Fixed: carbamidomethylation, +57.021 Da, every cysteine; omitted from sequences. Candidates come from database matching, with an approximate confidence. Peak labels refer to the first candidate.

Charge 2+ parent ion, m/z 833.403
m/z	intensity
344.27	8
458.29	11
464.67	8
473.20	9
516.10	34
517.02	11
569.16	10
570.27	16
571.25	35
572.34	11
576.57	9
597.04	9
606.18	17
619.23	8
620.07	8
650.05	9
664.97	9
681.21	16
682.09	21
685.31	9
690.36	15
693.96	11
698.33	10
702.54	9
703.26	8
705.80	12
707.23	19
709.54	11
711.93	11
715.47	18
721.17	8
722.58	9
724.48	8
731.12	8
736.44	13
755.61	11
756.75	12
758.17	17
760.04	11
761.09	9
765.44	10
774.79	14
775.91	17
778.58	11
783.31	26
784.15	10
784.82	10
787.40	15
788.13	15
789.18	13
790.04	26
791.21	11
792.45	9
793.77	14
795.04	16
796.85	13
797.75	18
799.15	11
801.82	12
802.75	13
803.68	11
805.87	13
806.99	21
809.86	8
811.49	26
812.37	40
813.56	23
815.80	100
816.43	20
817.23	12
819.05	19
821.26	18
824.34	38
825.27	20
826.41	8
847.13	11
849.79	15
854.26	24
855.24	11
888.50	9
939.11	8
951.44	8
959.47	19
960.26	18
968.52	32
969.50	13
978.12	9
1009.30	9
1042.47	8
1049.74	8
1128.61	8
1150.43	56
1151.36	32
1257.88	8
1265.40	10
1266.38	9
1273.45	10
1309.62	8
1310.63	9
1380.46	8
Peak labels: nothing assigned
Best match: unknown
Measured neutral mass: 1664.791 Da

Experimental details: The sample is from Escherichia coli. The study asks how formylation or acetylation of initiator methionines affects their oxidation and their enzymatic reduction by methionine sulfoxide reductases. These two runs appear to be in vitro assays of a formylated MobB N-terminal substrate reduced by MsrA or by MsrB. Conditions of this sample: method: C18 nanoLC, Orbitrap Fusion Lumos, positive mode, DDA CID. Proteolysis: trypsin. Fragmentation mode: CID. MS2 resolution: low (0.5 m/z tolerance).